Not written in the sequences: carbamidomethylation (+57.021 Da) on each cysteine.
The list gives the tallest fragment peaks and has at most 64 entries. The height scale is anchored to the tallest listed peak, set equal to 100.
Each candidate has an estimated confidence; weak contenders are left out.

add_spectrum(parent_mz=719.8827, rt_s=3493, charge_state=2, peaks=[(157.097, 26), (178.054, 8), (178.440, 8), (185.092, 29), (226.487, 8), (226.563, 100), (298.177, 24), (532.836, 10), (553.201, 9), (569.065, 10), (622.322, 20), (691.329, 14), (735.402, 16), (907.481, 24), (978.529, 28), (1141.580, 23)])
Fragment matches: 157.097 is a2+, 185.092 is b2+, 298.177 is b3+, 622.322 is y6+, 735.402 is y7+, 907.481 is y9+, 978.529 is y10+, 1141.580 is y11+
Peptide call: SPLYATAIGTGPYK
ID confidence: 0.90
Modifications: none | Formula: C67H103N15O20 | Monoisotopic mass: 1437.7504 Da | Intensity explained: 53% | Bonds covered: 6 of 13 | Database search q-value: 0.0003 | Organism: Fervidobacterium gondwanense | Measured neutral mass: 1437.751 Da | Order not shown by the fragments: S1-P2, T6-A7, G9-K14

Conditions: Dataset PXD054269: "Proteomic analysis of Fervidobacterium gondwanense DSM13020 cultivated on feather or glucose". The sample material stems from Fervidobacterium gondwanense DSM 13020. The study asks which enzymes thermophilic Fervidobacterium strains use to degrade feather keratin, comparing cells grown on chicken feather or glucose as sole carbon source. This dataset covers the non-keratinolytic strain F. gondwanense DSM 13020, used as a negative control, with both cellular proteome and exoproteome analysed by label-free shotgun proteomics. Sample details: strain: DSM 13020; genome: CP126501. The digest was prepared with trypsin. The measurements were made on Orbitrap Exploris 480.